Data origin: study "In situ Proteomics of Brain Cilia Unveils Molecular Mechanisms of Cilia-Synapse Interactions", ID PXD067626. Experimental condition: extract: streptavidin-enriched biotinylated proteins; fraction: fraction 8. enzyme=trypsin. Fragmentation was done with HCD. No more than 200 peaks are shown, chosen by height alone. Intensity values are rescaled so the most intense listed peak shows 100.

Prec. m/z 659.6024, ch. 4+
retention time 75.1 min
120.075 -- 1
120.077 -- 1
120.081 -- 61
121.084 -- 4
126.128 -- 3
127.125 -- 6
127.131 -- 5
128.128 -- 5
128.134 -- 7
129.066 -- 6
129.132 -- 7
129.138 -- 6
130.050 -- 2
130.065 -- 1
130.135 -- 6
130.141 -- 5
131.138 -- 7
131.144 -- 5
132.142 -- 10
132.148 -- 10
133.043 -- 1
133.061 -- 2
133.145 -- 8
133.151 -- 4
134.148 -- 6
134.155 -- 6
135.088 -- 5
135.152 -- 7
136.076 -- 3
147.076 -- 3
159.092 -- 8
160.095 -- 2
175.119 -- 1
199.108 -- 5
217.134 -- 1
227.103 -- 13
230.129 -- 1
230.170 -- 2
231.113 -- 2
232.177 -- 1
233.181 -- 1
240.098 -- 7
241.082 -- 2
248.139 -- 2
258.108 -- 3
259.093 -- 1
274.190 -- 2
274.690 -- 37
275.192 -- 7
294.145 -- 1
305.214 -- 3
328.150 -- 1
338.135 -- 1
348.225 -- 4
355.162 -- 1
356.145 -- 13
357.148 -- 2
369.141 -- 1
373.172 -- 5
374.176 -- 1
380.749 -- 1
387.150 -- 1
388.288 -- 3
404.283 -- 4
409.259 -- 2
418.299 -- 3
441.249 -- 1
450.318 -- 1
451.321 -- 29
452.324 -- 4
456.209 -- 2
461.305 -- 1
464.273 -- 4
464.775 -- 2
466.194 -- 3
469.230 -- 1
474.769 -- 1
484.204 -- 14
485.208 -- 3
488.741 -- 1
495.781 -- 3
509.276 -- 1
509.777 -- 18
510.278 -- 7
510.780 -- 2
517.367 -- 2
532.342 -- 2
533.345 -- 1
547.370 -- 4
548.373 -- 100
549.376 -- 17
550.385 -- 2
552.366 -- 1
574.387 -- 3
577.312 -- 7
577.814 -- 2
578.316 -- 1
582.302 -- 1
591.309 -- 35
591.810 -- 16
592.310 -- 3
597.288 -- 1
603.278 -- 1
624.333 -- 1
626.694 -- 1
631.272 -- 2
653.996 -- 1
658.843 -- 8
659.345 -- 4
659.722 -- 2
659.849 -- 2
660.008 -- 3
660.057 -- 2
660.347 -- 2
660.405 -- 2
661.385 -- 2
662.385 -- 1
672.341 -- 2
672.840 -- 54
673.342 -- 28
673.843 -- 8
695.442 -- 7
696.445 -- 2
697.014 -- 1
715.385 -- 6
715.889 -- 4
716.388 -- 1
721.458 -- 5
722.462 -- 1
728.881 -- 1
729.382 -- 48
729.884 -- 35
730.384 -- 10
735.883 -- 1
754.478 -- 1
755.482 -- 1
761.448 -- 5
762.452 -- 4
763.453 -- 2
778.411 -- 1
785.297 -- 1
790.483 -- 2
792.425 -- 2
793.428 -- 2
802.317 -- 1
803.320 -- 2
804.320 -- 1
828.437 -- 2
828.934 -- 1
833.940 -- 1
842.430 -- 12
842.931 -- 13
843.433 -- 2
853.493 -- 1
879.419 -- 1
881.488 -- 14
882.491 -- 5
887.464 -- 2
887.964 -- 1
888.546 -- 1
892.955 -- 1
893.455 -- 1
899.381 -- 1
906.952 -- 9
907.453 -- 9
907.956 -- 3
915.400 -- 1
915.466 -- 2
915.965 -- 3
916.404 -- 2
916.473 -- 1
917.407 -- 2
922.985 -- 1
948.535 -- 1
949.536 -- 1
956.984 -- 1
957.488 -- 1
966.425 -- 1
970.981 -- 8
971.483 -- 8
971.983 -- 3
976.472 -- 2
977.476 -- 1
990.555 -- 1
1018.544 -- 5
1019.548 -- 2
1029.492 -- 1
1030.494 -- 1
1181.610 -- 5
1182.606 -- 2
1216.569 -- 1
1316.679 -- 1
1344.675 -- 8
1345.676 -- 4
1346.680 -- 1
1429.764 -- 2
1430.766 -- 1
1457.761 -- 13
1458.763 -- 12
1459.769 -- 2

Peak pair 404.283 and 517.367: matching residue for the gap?
The residue matching the gap of 113.084 is leucine or isoleucine (L/I), residue mass 113.084.

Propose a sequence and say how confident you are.
[TMTpro]-VLGFC[Carbamidomethyl]HYYLPEEQFPK[TMTpro]
Confidence in the match: very high

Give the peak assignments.
  120.081 immonium F
  121.084 immonium F+i
  126.128 tag reporter
  127.125 tag reporter
  127.131 tag reporter
  128.128 tag reporter
  128.134 tag reporter
  129.132 tag reporter
  129.138 tag reporter
  130.135 tag reporter
  130.141 tag reporter
  131.138 tag reporter
  131.144 tag reporter
  132.142 tag reporter
  132.148 tag reporter
  133.043 immonium C(cam)
  133.145 tag reporter
  133.151 tag reporter
  134.148 tag reporter
  134.155 tag reporter
  135.152 tag reporter
  136.076 immonium Y
  199.108 int(PE-28)
  227.103 int(PE)
  240.098 int(EQ-18)
  241.082 int(EE-18)
  258.108 int(EQ)
  259.093 int(EE)
  274.690 y2^2
  275.192 y2^2+i
  305.214 whole tag
  338.135 int(PEE-18)
  348.225 y3^2
  356.145 int(PEE)
  357.148 int(PEE)+i
  369.141 int(EEQ-18)
  387.150 int(EEQ)
  404.283 b1
  451.321 y1
  452.324 y1+i
  469.230 int(LPEE)
  484.204 int(PEEQ)
  485.208 int(PEEQ)+i
  509.777 b6^2
  510.278 b6^2+i
  510.780 b6^2+2i
  517.367 b2
  548.373 y2
  549.376 y2+i
  550.385 y2+2i
  574.387 b3
  582.302 b7-18^2
  591.309 b7^2
  591.810 b7^2+i
  592.310 b7^2+2i
  631.272 int(PEEQF)
  672.840 b8^2
  673.342 b8^2+i
  673.843 b8^2+2i
  695.442 y3
  696.445 y3+i
  721.458 b4
  722.462 b4+i
  729.382 b9^2
  729.884 b9^2+i
  730.384 b9^2+2i
  842.430 b11^2
  842.931 b11^2+i
  843.433 b11^2+2i
  853.493 a5
  881.488 b5
  882.491 b5+i
  906.952 b12^2
  907.453 b12^2+i
  907.956 b12^2+2i
  970.981 b13^2
  971.483 b13^2+i
  971.983 b13^2+2i
  990.555 a6
  1018.544 b6
  1019.548 b6+i
  1181.610 b7
  1182.606 b7+i
  1316.679 a8
  1344.675 b8
  1345.676 b8+i
  1346.680 b8+2i
  1429.764 a9
  1430.766 a9+i
  1457.761 b9
  1458.763 b9+i
  1459.769 b9+2i

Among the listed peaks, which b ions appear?
b1, b2, b3, b4, b5, b6, b7, b8, b9, b11, b12 and b13.

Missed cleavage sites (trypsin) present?
No missed sites.

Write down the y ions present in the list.
y1, y2 and y3.